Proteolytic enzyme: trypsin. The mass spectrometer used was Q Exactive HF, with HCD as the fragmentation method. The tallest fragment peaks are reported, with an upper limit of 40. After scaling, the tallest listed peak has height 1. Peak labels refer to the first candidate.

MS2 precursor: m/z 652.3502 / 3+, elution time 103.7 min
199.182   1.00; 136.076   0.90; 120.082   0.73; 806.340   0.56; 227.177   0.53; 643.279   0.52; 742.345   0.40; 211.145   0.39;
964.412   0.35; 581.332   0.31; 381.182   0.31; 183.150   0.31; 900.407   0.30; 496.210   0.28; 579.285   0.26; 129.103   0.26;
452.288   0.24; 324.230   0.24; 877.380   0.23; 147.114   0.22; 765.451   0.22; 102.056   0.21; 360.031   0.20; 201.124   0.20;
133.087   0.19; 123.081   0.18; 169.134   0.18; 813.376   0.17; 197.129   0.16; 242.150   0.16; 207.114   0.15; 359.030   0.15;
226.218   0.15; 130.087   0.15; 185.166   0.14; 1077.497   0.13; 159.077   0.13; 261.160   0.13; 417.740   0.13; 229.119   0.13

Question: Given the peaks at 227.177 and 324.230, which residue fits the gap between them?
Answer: The match is proline (P): gap 97.053, residue mass 97.053.

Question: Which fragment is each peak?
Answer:
mz,ion
102.056,imm. E
120.082,imm. F
129.103,y1-H2O
130.087,y1-NH3
136.076,imm. Y
147.114,y1
159.077,int. SA
183.150,int. LP-CO
199.182,a2
201.124,int. LS
211.145,int. LP
227.177,b2
242.150,int. LQ
324.230,b3
381.182,y3
452.288,int. PLLQ
496.210,y4
581.332,int. PLLQE
643.279,y5
742.345,y6-CH4SO
806.340,y6
813.376,y7-CH4SO
877.380,y7
964.412,y8
1077.497,y9

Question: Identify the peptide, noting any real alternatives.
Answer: LLPLLQEALSAYFDSM[Oxidation]K
Certainty: 0.99

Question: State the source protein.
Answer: Exopolyphosphatase PRUNE1 (PRUNE1, Q86TP1), residues 351 to 367.

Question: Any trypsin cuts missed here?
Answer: None present.